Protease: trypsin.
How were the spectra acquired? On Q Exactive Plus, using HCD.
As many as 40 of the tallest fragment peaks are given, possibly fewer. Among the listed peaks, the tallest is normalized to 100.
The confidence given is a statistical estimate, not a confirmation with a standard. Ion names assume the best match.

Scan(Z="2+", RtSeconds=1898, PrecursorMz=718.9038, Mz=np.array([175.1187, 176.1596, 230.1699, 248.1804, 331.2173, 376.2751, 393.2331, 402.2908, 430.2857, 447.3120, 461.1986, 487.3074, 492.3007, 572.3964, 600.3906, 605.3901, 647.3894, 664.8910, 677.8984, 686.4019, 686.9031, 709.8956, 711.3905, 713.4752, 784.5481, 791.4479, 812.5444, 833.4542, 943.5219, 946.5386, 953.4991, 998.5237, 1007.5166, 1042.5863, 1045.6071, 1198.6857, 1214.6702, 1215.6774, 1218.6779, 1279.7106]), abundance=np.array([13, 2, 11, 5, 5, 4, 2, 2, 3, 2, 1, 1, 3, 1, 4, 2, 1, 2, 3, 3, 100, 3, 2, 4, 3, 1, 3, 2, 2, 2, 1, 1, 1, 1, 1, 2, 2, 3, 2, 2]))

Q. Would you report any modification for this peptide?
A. Yes, it has a TMT 6/10/11-plex tag on the N-terminus and oxidation on M7.

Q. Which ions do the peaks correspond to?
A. 175.1187 -> y1 +R | 1007.5166 -> y9 | 331.2173 -> b1 +[+229.1629]-T | 430.2857 -> b2 +V | 487.3074 -> b3 +G | 600.3906 -> b4 +I | 713.4752 -> b5 +I | 812.5444 -> b6 +V | 461.1986 -> y4-NH3 | 943.5219 -> y9-CH4SO | 1042.5863 -> y10-CH4SO | 1198.6857 -> b10-CH4SO | 402.2908 -> a2 | 572.3964 -> a4 | 784.5481 -> a6 | 686.9031 -> parent-CH4SO 2+ | 709.8956 -> parent-H2O 2+ | 230.1699 -> whole tag

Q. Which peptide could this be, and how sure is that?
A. [+229.1629]-TVGIIVM[+15.9949]TSDR (99%)

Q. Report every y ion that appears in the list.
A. y1 and y9.

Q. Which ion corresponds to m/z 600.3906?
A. Assignment for m/z 600.3906: b4, i.e. the first 4 residues (TVGI), charge 1+.

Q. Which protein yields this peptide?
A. ATP synthase gamma chain (atpG, A0A6P1ZK43), residues 76 to 86.

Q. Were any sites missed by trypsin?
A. Count: 0.